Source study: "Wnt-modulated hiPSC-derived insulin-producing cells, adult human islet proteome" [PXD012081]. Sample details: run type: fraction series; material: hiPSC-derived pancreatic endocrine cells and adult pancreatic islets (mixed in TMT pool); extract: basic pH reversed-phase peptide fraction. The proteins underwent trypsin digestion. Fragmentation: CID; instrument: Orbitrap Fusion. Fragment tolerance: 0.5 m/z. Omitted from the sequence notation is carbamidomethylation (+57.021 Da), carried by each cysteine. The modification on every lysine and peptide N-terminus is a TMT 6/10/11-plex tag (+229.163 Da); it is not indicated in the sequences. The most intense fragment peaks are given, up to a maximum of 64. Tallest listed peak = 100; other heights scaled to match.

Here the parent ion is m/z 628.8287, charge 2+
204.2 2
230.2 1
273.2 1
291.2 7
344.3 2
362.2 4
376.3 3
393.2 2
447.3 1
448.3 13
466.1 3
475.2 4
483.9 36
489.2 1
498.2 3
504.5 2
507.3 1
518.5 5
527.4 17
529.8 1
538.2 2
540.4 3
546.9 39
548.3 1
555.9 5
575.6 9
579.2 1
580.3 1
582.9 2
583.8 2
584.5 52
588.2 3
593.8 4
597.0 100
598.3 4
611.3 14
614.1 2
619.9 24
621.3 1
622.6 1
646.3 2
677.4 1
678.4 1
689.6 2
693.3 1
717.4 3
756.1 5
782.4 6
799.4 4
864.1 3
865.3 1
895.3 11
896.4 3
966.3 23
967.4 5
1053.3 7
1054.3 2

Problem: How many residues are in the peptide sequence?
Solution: The peptide is 11 residues long.

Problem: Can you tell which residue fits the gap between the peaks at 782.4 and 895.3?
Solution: The gap equals 112.9 and corresponds to leucine or isoleucine (L/I), which has a residue mass of 113.1.

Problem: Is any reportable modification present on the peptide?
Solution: Modifications to report: none.

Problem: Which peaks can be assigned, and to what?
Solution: y4 at 291.2, y5 at 362.2, y6 at 475.2, y9 at 717.4, b2 at 540.4, b3 at 611.3, b5 at 782.4, b6 at 895.3, b7 at 966.3, prec-18^2+ at 619.9, b6 13C at 896.4, b7 13C at 967.4

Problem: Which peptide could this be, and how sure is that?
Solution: YFAGNLASGGA
Assignment confidence: firm
Competing matches: nothing close

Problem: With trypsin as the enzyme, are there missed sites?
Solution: No site was missed.

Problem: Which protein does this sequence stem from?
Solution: ADP/ATP translocase 1 (SLC25A4, P12235), residues 112 to 122 (other genes whose proteins hold it: 2).